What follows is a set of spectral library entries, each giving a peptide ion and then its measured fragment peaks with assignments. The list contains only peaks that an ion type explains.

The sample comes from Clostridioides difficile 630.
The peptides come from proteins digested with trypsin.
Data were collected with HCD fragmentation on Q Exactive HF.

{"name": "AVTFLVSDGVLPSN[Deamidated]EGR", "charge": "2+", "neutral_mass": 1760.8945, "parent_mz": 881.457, "productMz": [120.081, 143.118, 171.113, 175.119, 232.141, 249.125, 254.151, 272.159, 361.182, 362.208, 401.218, 476.217, 514.300, 532.315, 660.293, 773.380, 872.439, 929.472, 1044.484, 1131.534, 1230.604], "intensity": [34, 14, 12, 11, 16, 11, 36, 16, 85, 9, 19, 10, 11, 21, 100, 52, 10, 61, 16, 83, 51], "ion": ["Imm-F", "a2", "b2", "y1", "y2", "internal TF", "b3-18", "b3", "y3", "internal TFL", "b4-18", "y4", "b5-18", "b5", "y6", "y7", "y8", "y9", "y10", "y11", "y12"]}
Conf.: 98%